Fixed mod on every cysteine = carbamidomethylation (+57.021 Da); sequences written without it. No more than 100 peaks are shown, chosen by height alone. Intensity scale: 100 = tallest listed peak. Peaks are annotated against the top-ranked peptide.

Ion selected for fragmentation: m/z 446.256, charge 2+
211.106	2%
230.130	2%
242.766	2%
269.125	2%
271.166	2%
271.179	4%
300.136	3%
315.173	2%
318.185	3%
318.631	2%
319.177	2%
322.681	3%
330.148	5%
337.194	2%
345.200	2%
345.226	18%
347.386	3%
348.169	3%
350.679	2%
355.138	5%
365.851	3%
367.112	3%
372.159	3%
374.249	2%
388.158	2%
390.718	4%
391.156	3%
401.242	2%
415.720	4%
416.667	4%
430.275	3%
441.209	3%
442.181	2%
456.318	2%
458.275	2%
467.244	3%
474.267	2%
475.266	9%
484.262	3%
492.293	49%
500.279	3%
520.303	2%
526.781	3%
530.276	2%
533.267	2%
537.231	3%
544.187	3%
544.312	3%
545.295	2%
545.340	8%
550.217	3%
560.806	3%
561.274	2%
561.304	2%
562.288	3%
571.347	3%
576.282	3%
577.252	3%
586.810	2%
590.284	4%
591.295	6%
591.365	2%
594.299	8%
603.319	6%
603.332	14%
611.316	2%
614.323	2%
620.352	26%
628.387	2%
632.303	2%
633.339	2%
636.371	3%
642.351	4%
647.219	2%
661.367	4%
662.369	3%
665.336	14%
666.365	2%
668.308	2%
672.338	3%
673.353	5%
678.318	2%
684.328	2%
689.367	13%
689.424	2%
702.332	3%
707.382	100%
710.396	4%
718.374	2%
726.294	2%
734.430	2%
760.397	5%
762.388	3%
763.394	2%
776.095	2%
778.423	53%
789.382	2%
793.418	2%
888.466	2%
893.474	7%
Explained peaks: y3 = 345.226 | y4 = 492.293 | y5 = 620.352 | y6 = 707.382 | y7 = 778.423 | y4-NH3 = 475.266
Best match: LASQFLGR, 99%
Chemical formula: C40H66N12O11
Calculated monoisotopic mass: 890.4974 Da
Intensity explained: 45%
Cleavages seen: 5 of 7
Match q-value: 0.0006
Order not fixed by the main ion series: L6-R8

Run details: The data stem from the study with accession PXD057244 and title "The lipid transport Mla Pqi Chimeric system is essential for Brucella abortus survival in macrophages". Species of origin: Brucella abortus. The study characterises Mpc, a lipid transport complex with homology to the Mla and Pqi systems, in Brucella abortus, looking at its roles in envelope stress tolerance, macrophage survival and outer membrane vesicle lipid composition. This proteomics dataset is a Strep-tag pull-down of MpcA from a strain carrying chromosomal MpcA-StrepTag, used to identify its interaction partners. Experimental condition: material: cell lysate; extract: Strep-tag affinity pull-down of MpcA (MagStrep XT beads). Digest: trypsin. Run on timsTOF Pro.